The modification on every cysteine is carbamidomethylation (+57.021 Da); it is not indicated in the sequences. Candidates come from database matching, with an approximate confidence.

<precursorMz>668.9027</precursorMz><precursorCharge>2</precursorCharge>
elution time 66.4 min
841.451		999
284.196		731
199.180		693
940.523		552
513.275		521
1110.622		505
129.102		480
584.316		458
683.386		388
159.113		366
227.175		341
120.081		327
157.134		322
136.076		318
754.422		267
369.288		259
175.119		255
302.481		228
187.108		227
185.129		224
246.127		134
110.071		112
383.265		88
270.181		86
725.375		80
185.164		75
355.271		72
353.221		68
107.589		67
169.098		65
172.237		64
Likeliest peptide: LIGLVSAVAPPSGR
Est. probability: 0.99
Modified residues: none; Backbone bonds with an ion: 9 of 13; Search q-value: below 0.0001; Observed mass: 1335.791 Da
Matched peaks:
y1: 175.12
y5: 513.28
y6: 584.32
y7: 683.39
y8: 754.42
y9: 841.45
y10: 940.52
y12: 1110.62
b2: 227.18
b3: 284.20
a2: 199.18
int. VS-CO: 159.11
int. AP: 169.10
int. VS: 187.11
int. GLV: 270.18
int. IGLV: 383.27

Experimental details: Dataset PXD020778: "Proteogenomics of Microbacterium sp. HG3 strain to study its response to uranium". The material is from Microbacterium sp. Sample conditions: strain: HG3. enzyme=trypsin. The experiment used Q Exactive HF as its mass spectrometer.